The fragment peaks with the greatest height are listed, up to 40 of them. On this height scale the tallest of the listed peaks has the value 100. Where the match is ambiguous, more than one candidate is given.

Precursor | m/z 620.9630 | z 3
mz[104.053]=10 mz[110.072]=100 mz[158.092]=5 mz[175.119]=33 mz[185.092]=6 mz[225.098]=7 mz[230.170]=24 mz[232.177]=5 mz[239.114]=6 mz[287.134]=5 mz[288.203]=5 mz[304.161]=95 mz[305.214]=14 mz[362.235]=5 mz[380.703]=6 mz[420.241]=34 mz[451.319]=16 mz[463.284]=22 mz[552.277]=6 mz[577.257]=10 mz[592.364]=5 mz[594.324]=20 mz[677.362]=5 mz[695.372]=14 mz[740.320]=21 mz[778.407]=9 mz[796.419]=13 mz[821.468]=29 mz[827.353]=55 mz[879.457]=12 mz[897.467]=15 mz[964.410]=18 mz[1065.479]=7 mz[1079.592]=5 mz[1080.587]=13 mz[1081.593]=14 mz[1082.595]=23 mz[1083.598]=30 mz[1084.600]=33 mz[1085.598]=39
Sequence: (tmtpro)-GTMTTTHSYTGDQ(deam)R (0.99)
Formula: C70[13C]7H122N20[15N]2O29S
Calculated mass: 1859.8644 Da
Precursor mass error: +1.5 ppm
Explained intensity: 63%
Order not shown by the fragments: T10-D12
Marked peaks: 175.119 (y_1), 304.161 (y_2), 577.257 (y_5), 740.320 (y_6), 827.353 (y_7), 964.410 (y_8), 362.235 (b_1), 463.284 (b_2), 594.324 (b_3), 695.372 (b_4), 796.419 (b_5), 897.467 (b_6), 158.092 (y_1-NH3), 287.134 (y_2-NH3), 677.362 (b_4-H2O), 778.407 (b_5-H2O), 879.457 (b_6-H2O), 552.277 (b_8-H2O++), 225.098 (internal HS), 239.114 (internal TH), 104.053 (immonium M), 110.072 (immonium H), 305.214 (intact tag)

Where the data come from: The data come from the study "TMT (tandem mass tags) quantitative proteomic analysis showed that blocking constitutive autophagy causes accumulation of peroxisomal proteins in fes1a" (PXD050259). Sampled organism(s): Arabidopsis thaliana. The sample: material: seedlings; medium: MS solid medium. The peptides result from digestion with trypsin. MS2 spectra: HCD, acquired on Q Exactive HF.